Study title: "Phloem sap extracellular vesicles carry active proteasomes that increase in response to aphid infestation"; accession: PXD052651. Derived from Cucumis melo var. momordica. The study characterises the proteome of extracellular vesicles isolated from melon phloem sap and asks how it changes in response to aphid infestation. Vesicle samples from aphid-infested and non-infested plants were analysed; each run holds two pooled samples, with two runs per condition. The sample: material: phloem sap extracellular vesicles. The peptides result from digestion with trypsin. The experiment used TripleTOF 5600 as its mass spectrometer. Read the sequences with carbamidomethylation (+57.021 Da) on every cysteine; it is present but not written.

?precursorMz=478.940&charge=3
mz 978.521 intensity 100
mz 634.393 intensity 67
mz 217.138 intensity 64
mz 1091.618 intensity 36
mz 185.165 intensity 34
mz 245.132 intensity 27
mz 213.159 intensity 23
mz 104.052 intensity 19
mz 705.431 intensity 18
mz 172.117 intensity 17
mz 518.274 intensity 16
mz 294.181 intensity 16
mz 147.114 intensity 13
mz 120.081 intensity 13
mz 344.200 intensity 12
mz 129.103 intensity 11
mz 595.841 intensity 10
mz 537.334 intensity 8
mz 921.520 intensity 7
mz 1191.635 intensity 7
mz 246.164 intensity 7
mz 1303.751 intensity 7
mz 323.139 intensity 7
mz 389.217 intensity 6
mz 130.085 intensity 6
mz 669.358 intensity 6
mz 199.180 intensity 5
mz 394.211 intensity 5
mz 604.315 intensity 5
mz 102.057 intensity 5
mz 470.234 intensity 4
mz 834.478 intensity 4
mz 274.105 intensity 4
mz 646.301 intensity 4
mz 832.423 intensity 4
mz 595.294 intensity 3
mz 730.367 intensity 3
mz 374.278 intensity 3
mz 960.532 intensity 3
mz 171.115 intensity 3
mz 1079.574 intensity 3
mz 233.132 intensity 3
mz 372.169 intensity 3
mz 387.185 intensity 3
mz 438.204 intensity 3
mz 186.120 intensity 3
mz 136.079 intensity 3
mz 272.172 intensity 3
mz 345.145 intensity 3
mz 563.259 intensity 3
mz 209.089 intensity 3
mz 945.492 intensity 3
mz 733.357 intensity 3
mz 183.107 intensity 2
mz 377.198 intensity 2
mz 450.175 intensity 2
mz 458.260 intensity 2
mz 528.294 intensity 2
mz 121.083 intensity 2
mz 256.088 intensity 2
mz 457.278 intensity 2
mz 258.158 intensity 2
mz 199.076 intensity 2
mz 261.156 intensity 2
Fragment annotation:
  147.114 y1 +K
  374.278 y3 +KV
  537.334 y4 +Y
  634.393 y5 +P
  705.431 y6 +A
  834.478 y7 +E
  921.520 y8 +S
  978.521 y9 +G
  1091.618 y10 +I
  595.841 y11²⁺ +V
  1303.751 y12 +L
  245.132 b2 +ML
  344.200 b3 +V
  457.278 b4 +I
  730.367 b7 +GSE
  129.103 y1-H2O
  130.085 y1-NH3
  960.532 y9-H2O
  217.138 a2
  171.115 int. IG
  185.165 int. LV-CO
  213.159 int. LV
  274.105 int. GSE
  387.185 int. IGSE
  389.217 int. PYK
  104.052 imm(M)
Proposed sequence: MLVIGSEAPYKVK
How sure: 0.99
Order not shown by the fragments: K11-V12